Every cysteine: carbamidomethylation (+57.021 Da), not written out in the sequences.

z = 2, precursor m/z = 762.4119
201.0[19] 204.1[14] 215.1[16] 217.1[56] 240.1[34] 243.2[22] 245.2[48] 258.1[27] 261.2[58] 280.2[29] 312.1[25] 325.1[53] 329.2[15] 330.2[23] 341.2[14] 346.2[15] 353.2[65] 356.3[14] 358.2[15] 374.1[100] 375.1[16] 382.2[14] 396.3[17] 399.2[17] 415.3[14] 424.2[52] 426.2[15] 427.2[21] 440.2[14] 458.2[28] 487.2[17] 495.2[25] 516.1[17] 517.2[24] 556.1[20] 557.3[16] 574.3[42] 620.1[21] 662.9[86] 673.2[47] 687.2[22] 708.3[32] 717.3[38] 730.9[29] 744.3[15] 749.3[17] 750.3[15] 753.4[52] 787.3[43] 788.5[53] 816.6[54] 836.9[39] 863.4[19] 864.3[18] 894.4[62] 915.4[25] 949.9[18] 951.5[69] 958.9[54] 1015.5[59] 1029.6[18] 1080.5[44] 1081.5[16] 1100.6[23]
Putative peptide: QAPFEYTLSLIGGK
Conf.: high, 99%
Calculated mass: 1522.8031 Da; Intensity explained: 35%; Protein match: Uncharacterized HTH-type transcriptional regulator YdzF (ydzF, O31494); Residues: 9-22; Measured neutral mass: 1522.809 Da
Ions assigned:
y2+ 204.1
y3-H2O+ 243.2
y3+ 261.2
b3-NH3+ 280.2
y4-H2O+ 356.3
y4+ 374.1
y4+ 13C 375.1
b4-H2O+ 426.2
b4-NH3+ 427.2
y5+ 487.2
b5-NH3+ 556.1
y6+ 574.3
y12++ 662.9
y7+ 687.2
p-H2O++ 753.4
y8+ 788.5
y9+ 951.5
y10+ 1080.5
y10+ 13C 1081.5

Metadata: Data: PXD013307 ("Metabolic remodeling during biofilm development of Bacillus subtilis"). Sample from Bacillus subtilis subsp. subtilis NCIB 3610 = ATCC 6051 = DSM 10. Time-resolved study of metabolic remodeling during pellicle biofilm development in Bacillus subtilis, combining metabolomics, transcriptomics and proteomics. Biofilm cells were sampled at time points from 8 to 32 hours of growth; these runs are proteomic analyses of late biofilm time points. Conditions of this sample: strain: NCIB 3610; material: pellicle biofilm cells; time: 28 h. Protease for the digest: trypsin. The data were collected using HCD fragmentation. The fragment scans are low resolution (about ±0.5 m/z).